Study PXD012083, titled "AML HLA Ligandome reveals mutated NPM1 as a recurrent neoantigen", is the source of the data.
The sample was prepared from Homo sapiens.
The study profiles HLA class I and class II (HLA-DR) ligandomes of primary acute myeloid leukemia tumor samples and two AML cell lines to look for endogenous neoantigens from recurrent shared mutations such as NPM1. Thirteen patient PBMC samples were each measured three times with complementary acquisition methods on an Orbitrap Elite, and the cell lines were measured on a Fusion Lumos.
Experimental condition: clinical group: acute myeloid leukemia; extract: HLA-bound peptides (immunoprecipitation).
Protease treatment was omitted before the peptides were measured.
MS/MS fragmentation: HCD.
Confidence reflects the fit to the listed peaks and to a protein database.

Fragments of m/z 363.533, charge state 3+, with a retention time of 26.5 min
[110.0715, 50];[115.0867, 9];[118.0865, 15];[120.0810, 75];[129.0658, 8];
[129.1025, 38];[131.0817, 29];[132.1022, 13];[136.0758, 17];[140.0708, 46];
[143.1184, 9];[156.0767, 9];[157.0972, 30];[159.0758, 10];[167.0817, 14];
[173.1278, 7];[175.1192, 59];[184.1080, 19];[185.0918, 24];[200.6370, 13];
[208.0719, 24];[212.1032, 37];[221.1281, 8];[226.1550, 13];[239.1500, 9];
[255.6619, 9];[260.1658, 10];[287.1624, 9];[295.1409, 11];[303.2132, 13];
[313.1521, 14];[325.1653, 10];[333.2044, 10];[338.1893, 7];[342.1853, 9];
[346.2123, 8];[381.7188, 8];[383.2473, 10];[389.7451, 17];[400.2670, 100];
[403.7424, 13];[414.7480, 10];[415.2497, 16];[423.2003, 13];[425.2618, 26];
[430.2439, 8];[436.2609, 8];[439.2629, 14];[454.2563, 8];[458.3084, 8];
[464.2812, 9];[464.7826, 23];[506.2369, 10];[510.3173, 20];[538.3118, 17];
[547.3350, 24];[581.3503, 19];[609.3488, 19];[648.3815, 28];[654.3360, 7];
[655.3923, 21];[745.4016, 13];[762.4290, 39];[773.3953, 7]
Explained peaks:
175.12	y1
303.21	y2
400.27	y3
200.64	y3²⁺
547.34	y4
648.38	y5
762.43	y6
381.72	y6²⁺
430.24	y7²⁺
287.16	y7³⁺
745.40	y6-NH3
212.10	b2-H2O
423.20	b4-H2O
295.14	int(TPN-H2O)
313.15	int(TPN)
120.08	F immonium
Suggested sequence: QTPNTFPKR, probability 99%
PTMs: none | Chemical formula: C48H77N15O14 | Backbone bonds with an ion: 7 of 8 | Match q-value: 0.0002 | Organism: Homo sapiens | Precursor neutral mass: 1087.577 Da